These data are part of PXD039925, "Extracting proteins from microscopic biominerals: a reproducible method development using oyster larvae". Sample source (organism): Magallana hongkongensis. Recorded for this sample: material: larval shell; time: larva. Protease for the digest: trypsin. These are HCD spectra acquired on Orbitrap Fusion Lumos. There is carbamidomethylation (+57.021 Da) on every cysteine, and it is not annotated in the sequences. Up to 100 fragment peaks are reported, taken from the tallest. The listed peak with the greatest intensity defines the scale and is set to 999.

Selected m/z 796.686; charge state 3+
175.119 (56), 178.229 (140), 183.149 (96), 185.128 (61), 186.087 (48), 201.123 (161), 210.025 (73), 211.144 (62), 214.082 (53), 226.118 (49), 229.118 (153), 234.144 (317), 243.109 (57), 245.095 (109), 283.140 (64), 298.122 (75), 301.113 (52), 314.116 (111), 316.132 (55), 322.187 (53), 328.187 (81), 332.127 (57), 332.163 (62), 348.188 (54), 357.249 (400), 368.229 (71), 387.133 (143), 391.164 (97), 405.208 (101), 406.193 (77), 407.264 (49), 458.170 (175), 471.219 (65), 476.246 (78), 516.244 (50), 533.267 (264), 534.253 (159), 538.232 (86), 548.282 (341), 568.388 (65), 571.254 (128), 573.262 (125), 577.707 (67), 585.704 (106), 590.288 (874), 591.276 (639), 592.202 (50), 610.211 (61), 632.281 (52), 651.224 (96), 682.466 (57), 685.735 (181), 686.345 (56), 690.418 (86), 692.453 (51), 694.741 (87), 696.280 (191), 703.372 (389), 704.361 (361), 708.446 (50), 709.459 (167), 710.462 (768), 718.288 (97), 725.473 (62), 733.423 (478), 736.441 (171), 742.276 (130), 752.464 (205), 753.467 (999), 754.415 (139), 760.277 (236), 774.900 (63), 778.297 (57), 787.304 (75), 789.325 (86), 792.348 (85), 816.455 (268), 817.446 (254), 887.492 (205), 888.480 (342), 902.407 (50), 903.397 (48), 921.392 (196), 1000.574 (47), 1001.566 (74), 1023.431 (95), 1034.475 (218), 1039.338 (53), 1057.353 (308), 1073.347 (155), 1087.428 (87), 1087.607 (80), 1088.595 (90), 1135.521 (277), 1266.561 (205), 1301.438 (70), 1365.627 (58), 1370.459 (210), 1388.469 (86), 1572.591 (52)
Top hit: GSASSGM(+31.99)SGGMDPM(+15.99)SLALLGGAGNSK
Confidence: 65%
Other contenders: GSASSGM(+31.99)SGGM(+15.99)DPMSLALLGGAGNSK (confidence 20%); anything else (confidence 15%)
The site of the modification is ambiguous.
Precursor neutral mass: 2387.036 Da
Ion assignments (first sequence):
internal GGA: 186.087
y_2: 234.144
internal AGN: 243.109
internal PM(+15.99)S-H2O: 314.116
internal PM(+15.99)S: 332.127
y_3: 348.188
y_4: 405.208
y_5: 476.246
y_6-NH3: 516.244
y_6: 533.267
y_7-NH3: 573.262
y_7: 590.288
b_7-H2O: 592.202
b_7: 610.211
y_8-NH3: 686.345
y_8: 703.372
y_9: 816.455
y_10: 887.492
y_11: 1000.574
b_12-H2O: 1039.338
b_12: 1057.353
y_12: 1087.607
b_14: 1301.438
b_15-H2O: 1370.459
b_15: 1388.469
b_17: 1572.591